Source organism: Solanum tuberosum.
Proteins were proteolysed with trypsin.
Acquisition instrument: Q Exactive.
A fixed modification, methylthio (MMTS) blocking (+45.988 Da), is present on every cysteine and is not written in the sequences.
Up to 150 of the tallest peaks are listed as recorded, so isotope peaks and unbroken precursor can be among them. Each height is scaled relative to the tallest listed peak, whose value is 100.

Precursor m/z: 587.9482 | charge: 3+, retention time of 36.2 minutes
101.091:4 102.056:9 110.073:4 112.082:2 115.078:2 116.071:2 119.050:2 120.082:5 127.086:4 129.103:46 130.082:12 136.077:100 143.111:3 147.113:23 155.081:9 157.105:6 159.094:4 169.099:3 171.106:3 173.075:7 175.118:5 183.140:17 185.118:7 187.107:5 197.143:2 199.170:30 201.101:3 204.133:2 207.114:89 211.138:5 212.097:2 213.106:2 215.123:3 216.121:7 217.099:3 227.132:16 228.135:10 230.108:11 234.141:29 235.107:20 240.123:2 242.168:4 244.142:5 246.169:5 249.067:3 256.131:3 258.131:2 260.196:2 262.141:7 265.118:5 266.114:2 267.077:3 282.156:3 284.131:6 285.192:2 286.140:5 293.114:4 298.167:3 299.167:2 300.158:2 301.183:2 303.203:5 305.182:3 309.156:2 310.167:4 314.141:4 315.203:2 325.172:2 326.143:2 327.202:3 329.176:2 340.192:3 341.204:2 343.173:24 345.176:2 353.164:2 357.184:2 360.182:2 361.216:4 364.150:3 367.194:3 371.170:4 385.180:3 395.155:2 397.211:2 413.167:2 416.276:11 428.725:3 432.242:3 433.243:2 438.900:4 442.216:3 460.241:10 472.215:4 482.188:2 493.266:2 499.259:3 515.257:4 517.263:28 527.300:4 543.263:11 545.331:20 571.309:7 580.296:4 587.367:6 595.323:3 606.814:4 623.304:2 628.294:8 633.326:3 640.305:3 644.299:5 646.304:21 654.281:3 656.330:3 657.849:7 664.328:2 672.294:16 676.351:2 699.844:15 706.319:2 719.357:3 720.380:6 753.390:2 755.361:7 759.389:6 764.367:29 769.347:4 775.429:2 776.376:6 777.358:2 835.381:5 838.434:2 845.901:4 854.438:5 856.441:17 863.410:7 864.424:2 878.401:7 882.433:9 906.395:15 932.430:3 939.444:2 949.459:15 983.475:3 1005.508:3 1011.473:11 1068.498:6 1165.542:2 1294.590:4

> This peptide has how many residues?
16 residues long.

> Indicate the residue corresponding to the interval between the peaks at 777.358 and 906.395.
The match is glutamate (E): gap 129.037, residue mass 129.043.

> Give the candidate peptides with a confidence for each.
1. AYEADRAEPIEGPESK: 0.99

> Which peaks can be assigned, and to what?
102.056,E immonium
127.086,int(GP-CO)
129.103,y1-H2O
136.077,Y immonium
147.113,y1
155.081,int(GP)
207.114,a2
217.099,b2-H2O
234.141,y2
235.107,b2
265.118,int(YE-CO)
293.114,int(YE)
300.158,int(IEG)
343.173,int(ADR)
345.176,y3-H2O
364.150,b3
413.167,int(EGPE)
428.725,y8^2
460.241,y4
472.215,int(EADR)
517.263,y5
606.814,y11^2
623.304,int(PIEGPE)
628.294,y6-H2O
646.304,y6
664.328,y12^2
699.844,y13^2
706.319,b6
755.361,y14-H2O^2
759.389,y7
764.367,y14^2
777.358,b7
838.434,y8-H2O
845.901,y15^2
856.441,y8
878.401,a8
906.395,b8

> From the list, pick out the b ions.
b2, b3, b6, b7 and b8.

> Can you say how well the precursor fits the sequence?
The m/z calculates to 587.9478, so the error is +0.6 ppm.

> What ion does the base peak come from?
m/z: 136.077 | Ion: Y immonium | Description: the immonium ion of tyrosine

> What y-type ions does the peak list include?
y1, y2, y4, y5, y6, y7, y8, y11, y12, y13, y14 and y15.